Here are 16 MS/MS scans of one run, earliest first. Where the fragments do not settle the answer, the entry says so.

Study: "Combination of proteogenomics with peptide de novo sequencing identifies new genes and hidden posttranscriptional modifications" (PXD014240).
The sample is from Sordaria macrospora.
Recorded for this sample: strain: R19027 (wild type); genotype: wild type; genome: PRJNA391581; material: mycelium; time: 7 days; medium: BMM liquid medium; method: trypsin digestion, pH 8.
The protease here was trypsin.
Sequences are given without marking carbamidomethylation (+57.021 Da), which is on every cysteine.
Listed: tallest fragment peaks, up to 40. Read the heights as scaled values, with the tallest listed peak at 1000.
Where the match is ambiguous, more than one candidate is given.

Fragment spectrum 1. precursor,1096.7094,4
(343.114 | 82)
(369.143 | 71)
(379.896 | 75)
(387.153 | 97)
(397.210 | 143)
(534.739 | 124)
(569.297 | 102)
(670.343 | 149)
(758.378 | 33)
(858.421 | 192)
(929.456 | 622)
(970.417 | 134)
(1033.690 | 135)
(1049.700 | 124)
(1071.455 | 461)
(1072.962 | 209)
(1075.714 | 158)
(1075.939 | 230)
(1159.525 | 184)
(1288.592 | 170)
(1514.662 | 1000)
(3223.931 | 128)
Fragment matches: no ion series assigned
ID: no peptide assigned

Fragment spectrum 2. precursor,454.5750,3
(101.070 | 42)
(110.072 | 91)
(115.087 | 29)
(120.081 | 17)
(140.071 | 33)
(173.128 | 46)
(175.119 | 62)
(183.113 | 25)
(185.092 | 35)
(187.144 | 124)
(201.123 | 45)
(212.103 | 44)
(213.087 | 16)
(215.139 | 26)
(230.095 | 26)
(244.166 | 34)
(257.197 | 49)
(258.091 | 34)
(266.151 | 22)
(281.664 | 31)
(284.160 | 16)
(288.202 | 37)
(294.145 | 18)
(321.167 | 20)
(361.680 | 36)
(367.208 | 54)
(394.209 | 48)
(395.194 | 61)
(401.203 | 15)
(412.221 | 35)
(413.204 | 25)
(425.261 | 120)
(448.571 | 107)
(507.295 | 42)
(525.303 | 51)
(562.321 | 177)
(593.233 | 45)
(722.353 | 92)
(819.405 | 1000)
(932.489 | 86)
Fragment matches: no ion series assigned
ID: no reliable match

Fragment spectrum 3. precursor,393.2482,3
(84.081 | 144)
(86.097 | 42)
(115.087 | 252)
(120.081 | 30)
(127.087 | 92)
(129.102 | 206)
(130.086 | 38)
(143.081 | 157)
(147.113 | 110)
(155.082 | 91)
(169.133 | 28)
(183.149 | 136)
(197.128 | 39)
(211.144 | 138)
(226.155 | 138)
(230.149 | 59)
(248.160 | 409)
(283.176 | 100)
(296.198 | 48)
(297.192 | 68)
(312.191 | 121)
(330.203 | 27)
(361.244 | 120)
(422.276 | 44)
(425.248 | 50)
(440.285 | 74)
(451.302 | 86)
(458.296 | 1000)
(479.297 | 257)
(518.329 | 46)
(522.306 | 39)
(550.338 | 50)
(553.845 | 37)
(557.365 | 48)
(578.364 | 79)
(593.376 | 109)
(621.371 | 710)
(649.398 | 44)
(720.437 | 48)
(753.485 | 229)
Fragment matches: no ion series assigned
ID: unidentified

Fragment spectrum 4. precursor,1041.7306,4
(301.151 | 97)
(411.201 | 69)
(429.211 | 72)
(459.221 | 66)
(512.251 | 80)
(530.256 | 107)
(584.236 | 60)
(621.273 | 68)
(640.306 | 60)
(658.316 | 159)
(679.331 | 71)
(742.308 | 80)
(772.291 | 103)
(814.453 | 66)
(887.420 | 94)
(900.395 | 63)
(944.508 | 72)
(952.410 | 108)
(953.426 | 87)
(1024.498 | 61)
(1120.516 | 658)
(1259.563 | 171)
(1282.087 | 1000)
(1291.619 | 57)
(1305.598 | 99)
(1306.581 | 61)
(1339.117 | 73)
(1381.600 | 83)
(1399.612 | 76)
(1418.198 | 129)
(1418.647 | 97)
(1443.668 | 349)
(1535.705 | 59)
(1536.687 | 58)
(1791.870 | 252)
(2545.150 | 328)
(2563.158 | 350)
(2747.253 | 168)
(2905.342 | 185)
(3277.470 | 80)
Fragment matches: no ion series assigned
ID: not identified

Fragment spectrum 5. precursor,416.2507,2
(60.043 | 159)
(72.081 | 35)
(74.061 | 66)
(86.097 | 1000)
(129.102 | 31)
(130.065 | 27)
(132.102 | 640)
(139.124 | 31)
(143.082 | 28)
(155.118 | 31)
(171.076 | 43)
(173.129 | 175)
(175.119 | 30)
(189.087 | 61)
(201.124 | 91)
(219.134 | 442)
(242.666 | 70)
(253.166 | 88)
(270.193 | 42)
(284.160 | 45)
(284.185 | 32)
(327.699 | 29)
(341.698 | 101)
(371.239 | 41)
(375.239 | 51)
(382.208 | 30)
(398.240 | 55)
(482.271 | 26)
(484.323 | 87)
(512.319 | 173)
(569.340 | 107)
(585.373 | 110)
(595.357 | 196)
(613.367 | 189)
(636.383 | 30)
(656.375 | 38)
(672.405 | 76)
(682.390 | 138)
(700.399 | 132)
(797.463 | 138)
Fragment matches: no ion series assigned
ID: none found

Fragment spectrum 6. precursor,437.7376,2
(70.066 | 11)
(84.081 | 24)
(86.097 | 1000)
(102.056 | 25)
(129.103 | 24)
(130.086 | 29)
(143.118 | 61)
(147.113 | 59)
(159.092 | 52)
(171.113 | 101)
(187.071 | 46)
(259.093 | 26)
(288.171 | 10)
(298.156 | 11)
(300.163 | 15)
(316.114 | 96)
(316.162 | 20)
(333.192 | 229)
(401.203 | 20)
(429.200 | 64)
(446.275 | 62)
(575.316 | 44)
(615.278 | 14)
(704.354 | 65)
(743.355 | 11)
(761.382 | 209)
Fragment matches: 84.081 -> imm K-NH3 | 86.097 -> imm L/I | 102.056 -> imm E | 129.103 -> y1-H2O+ | 130.086 -> y1-NH3+ | 147.113 -> y1+ | 159.092 -> imm W | 316.114 -> int(AED) | 316.162 -> y2-NH3+ | 333.192 -> y2+ | 401.203 -> a4+ | 429.200 -> b4+ | 446.275 -> y3+ | 761.382 -> y6+
ID: IAEDIWK
Chance of being right: 70%

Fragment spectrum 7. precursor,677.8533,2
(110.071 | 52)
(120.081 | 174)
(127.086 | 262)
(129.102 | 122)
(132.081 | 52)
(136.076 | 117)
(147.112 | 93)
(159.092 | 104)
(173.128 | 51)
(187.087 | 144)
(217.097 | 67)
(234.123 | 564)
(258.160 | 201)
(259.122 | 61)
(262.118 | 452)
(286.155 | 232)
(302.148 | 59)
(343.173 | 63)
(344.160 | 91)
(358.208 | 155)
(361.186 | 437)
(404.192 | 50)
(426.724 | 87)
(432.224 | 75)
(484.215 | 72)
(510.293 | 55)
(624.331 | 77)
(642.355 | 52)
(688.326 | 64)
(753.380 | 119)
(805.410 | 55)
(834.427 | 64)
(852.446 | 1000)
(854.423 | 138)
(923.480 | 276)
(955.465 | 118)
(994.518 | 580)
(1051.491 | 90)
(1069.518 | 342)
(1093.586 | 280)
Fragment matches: no ion series assigned
ID: not identified

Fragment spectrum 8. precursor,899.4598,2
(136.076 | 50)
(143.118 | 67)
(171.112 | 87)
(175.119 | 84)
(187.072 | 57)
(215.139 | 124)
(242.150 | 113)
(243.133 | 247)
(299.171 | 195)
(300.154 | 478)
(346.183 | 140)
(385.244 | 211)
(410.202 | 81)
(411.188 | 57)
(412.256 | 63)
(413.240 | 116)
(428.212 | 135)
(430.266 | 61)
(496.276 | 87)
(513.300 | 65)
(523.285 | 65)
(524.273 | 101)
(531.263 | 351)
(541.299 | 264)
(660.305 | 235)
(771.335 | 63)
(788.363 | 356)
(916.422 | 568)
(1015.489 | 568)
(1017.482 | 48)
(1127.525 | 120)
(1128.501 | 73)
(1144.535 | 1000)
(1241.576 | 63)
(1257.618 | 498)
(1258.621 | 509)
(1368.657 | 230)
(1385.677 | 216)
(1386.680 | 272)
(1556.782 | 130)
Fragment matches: no ion series assigned
ID: no confident match

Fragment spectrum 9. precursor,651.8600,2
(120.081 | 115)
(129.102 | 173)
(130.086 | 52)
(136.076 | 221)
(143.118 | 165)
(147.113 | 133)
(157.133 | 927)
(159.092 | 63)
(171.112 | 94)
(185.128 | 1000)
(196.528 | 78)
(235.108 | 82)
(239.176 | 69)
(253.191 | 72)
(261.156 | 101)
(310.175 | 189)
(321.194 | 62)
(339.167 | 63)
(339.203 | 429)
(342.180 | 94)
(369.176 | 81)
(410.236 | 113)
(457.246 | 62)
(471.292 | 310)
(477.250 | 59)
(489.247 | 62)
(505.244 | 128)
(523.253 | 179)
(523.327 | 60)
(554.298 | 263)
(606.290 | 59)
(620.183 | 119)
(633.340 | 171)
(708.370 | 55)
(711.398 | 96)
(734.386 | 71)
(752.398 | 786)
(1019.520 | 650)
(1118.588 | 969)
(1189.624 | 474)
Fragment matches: 129.102 -> y1-H2O+ | 130.086 -> y1-NH3+ | 143.118 -> int(AV-CO) | 147.113 -> y1+ | 157.133 -> a2+ | 159.092 -> imm W | 171.112 -> int(AV) | 185.128 -> b2+ | 1019.520 -> y8+ | 1118.588 -> y9+ | 1189.624 -> y10+
ID: IAVWEM(+15.99)PLLSK
Chance of being right: 70%

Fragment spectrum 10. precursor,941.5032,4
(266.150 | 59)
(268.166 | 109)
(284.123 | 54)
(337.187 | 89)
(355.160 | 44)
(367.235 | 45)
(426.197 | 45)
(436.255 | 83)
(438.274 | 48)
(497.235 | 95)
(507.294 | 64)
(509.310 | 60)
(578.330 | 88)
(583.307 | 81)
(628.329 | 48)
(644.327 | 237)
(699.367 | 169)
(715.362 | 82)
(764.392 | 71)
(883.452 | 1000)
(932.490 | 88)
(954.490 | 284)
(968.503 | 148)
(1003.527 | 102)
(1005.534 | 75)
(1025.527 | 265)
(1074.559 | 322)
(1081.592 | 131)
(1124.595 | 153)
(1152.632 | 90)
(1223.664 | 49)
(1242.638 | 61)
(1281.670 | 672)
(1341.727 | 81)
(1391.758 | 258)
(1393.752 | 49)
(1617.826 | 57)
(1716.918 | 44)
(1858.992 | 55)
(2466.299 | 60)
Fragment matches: no ion series assigned
ID: no peptide assigned

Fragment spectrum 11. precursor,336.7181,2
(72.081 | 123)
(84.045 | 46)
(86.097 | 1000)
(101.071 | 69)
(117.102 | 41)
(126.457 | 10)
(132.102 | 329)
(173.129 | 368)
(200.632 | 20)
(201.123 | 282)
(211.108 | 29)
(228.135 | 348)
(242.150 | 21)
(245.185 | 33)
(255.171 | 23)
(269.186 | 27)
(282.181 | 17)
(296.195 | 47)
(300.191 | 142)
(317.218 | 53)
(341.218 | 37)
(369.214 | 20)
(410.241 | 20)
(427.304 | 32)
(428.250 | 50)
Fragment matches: no ion series assigned
ID: unidentified

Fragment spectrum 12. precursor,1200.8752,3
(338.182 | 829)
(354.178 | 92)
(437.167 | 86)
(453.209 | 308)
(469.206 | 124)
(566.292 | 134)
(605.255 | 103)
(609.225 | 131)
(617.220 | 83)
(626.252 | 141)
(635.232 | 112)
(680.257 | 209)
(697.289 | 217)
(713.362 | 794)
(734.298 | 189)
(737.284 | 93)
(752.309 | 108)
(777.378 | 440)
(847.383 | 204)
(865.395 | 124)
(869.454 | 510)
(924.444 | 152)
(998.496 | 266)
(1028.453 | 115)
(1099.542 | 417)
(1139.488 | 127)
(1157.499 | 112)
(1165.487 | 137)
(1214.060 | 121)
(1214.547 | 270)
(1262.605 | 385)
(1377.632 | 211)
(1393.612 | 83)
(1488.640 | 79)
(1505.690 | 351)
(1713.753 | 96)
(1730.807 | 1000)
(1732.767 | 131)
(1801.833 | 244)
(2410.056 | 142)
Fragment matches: no ion series assigned
ID: unknown

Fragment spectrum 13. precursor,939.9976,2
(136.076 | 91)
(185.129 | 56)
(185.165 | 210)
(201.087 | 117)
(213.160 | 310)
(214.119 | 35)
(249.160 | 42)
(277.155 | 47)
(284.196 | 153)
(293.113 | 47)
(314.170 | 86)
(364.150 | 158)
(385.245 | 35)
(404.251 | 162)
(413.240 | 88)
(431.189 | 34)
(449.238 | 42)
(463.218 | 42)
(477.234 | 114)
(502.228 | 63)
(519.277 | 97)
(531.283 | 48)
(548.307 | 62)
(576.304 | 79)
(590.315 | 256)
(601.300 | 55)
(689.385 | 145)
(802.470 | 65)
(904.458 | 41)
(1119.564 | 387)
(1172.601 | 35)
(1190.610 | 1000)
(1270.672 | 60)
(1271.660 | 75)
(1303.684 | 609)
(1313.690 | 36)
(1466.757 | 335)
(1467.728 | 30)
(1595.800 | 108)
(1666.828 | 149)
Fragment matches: no ion series assigned
ID: unknown

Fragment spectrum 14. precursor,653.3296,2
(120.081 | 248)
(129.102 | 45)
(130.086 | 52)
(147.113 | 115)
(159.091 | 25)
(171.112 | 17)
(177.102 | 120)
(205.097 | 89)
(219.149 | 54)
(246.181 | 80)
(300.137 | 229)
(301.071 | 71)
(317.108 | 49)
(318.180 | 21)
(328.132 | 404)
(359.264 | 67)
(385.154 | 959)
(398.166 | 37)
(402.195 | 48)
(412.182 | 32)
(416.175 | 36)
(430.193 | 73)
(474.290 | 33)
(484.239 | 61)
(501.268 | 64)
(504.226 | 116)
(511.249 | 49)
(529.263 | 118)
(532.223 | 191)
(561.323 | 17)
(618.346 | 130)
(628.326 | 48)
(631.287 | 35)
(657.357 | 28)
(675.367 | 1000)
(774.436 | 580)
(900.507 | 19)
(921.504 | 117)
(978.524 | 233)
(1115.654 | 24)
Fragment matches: no ion series assigned
ID: not identified

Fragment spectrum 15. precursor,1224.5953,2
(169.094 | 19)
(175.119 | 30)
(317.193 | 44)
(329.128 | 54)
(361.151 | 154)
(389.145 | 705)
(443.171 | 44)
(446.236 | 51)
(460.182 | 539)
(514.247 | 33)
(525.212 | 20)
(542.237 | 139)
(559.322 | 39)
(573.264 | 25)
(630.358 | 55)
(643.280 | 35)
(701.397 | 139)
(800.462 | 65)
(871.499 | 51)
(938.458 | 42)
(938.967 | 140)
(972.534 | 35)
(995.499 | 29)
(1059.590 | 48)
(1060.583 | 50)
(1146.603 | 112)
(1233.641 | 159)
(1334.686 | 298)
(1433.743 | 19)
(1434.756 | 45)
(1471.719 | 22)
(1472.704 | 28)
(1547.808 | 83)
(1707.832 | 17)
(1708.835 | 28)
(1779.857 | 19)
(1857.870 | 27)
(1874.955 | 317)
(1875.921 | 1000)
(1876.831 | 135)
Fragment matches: no ion series assigned
ID: no reliable match

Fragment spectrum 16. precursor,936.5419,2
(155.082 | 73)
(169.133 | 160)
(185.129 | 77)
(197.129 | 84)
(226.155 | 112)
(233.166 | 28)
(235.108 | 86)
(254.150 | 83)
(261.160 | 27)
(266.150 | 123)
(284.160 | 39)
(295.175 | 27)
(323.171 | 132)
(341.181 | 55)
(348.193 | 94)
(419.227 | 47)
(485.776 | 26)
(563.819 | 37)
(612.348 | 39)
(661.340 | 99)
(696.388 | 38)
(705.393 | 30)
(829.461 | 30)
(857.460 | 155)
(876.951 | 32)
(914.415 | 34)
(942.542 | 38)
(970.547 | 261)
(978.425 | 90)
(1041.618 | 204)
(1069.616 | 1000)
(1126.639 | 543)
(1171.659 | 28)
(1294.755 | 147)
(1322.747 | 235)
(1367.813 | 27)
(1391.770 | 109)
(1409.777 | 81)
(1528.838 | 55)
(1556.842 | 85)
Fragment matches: no ion series assigned
ID: no confident match